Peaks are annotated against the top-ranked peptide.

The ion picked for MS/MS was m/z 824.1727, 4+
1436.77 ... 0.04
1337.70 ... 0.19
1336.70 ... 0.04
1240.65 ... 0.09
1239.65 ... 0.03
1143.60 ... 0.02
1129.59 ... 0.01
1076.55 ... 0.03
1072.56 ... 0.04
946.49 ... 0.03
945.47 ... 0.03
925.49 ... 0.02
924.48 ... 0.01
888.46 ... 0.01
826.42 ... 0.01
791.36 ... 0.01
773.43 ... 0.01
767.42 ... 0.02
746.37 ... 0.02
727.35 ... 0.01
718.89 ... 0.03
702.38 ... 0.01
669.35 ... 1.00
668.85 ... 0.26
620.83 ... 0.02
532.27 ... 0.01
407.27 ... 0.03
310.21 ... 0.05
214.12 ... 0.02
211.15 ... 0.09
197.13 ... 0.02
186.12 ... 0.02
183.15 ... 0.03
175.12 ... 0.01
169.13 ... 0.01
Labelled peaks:
175.12: y1
746.37: y6
946.49: y8
1076.55: b21++
Call: LVDDGAHILDIGAESSRPYAAPVSLEEELAR
Certainty: 0.60

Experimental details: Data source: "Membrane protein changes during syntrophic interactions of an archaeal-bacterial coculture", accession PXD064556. Species in the dataset: Nitratidesulfovibrio vulgaris str. Hildenborough and Methanococcus maripaludis S2. Conditions of this sample: material: whole cells; medium: CCMA medium, anaerobic, 37 °C; time: stationary phase. Peptides were produced with trypsin as the protease. The instrument was Orbitrap Exploris 480, and the fragmentation method was HCD.